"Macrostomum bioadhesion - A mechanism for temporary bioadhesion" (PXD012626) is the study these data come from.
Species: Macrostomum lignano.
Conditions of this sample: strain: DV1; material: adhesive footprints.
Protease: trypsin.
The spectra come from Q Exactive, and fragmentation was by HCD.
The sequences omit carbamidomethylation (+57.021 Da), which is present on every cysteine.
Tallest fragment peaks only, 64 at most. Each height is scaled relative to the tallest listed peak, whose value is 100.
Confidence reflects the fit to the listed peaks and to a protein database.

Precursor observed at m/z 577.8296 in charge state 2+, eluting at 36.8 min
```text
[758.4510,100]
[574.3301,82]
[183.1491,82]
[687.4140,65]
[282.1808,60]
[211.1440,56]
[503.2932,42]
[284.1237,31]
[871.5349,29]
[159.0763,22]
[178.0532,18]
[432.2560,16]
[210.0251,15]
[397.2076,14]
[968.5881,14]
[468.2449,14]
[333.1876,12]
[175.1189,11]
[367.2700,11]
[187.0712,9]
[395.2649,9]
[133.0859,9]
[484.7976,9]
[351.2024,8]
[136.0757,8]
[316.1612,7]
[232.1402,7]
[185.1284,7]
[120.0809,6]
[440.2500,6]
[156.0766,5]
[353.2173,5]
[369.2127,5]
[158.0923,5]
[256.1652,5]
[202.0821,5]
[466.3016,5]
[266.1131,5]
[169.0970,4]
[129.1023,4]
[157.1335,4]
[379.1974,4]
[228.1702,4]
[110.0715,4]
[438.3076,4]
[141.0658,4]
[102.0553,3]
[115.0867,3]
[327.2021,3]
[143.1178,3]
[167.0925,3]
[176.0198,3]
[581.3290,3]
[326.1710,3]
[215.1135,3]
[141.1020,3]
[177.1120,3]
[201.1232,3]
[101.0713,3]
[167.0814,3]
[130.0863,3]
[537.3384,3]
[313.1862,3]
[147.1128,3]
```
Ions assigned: 758.4510 y(8), 574.3301 y(6), 183.1491 int PL-CO, 687.4140 y(7), 282.1808 int APL, 211.1440 int PL, 503.2932 y(5), 284.1237 b(3), 871.5349 y(9), 159.0763 a(2), 432.2560 y(4), 397.2076 b(4), 968.5881 y(10), 468.2449 b(5), 333.1876 y(3), 175.1189 y(1), 187.0712 b(2), 395.2649 int PLAL, 484.7976 y(10)²⁺, 316.1612 y(3)-NH3, 232.1402 y(2), 185.1284 int LA, 440.2500 a(5), 353.2173 int APLA, 369.2127 a(4), 158.0923 y(1)-NH3, 256.1652 int ALA, 466.3016 int PLALA, 266.1131 b(3)-H2O, 169.0970 int AP, 157.1335 int LA-CO, 379.1974 b(4)-H2O, 327.2021 int ALAA, 581.3290 b(6), 215.1135 y(2)-NH3, 141.1020 int AP-CO, 201.1232 int VT, 537.3384 int PLALAA
Assignment: DAPLALAAVTGR
Confidence: near certain
Lower-ranked matches: none
Molecular formula: C50H87N15O16; Theoretical neutral mass: 1153.6455 Da; Error: -0.8 ppm; Intensity explained: 84%; Cleavages seen: 10 of 11; Neutral mass: 1153.645 Da; Order taken from the database: D1-A2